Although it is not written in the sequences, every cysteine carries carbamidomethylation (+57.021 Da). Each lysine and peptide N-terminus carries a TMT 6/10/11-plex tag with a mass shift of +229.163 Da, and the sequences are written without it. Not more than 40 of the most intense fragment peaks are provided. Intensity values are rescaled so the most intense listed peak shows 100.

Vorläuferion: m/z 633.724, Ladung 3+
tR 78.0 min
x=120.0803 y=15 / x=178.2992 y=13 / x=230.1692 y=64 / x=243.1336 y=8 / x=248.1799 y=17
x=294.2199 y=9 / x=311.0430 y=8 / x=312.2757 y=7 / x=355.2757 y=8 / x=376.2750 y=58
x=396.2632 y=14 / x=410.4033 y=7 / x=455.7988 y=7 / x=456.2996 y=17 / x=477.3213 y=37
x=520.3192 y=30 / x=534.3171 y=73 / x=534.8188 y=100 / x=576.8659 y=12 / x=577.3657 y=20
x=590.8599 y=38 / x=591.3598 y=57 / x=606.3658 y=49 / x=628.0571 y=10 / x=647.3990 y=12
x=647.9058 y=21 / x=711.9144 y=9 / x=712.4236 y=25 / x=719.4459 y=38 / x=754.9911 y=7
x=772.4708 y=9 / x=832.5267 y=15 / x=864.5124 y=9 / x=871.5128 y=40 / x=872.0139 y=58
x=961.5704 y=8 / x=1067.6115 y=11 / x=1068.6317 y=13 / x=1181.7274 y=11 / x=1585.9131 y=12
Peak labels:
376.2750: y1
477.3213: y2
606.3658: y3
719.4459: y4
832.5267: y5
961.5704: y6
294.2199: b1(2+)
396.2632: b3(2+)
1067.6115: b5
534.3171: b5(2+)
590.8599: b6(2+)
647.3990: b7(2+)
711.9144: b8(2+)
628.0571: precursor-17(3+)
243.1336: internal EI
120.0803: F immonium
230.1692: tag ion
Top hit: KFGFEIIETK - almost certain
Mods: only the fixed ones
Chemical formula: C82[13C]12H150N15[15N]3O22
Calculated mass: 1898.1486 Da
Matched intensity: 48%
Cleavages seen: 8 of 9
Order taken from the database: F2-G3

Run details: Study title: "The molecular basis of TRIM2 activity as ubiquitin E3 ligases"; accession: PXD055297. The study covers Homo sapiens and Mus musculus. The study identifies ubiquitination substrates of the E3 ligase TRIM2 with ubiquitin-specific proximity labelling and TMT proteomics in transfected HEK293-T cells, maps TMEM106B ubiquitination sites and interactors, and profiles the full proteome of wild type versus TRIM2/TRIM3 double knockout mouse stem cell-derived neurons. Sample details: method: TMT isobaric labelling, high pH reversed-phase fractionation, nanoLC-MS/MS DDA; fraction: fraction 7. Digestion of the proteins employed trypsin. Fragmentation mode: HCD.